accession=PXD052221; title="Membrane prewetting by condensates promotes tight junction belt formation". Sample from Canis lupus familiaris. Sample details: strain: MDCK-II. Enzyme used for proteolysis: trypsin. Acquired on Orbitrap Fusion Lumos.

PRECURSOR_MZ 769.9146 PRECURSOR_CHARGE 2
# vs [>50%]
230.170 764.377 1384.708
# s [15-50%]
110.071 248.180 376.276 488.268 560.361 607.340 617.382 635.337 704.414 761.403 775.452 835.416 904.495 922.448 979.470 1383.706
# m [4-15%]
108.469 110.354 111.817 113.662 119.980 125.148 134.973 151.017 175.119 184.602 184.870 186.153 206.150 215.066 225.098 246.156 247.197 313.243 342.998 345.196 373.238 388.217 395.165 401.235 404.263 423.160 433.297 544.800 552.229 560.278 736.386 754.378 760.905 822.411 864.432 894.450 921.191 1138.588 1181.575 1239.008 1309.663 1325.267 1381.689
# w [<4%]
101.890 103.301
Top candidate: (+229.16)-GNSFEASGPSK(+229.16) (high)
Mods: a TMT 6/10/11-plex tag on the N-terminus and a TMT 6/10/11-plex tag on K11
Matched intensity: 51%
Bonds covered: 8 of 10
From protein: Interleukin enhancer binding factor 3 (ILF3, A0A8C0Z167)
Position in protein: 440-450
Species: Canis lupus
Fragment ions: 376.28 y1+; 560.36 y3+; 617.38 y4+; 704.41 y5+; 775.45 y6+; 904.50 y7+; 1138.59 y9+; 401.24 b2+; 488.27 b3+; 635.34 b4+; 764.38 b5+; 835.42 b6+; 922.45 b7+; 979.47 b8+; 373.24 a2+; 607.34 a4+; 736.39 a5+; 894.45 a7+; 760.91 precursor-H2O++; 761.40 precursor-NH3++; 230.17 whole tag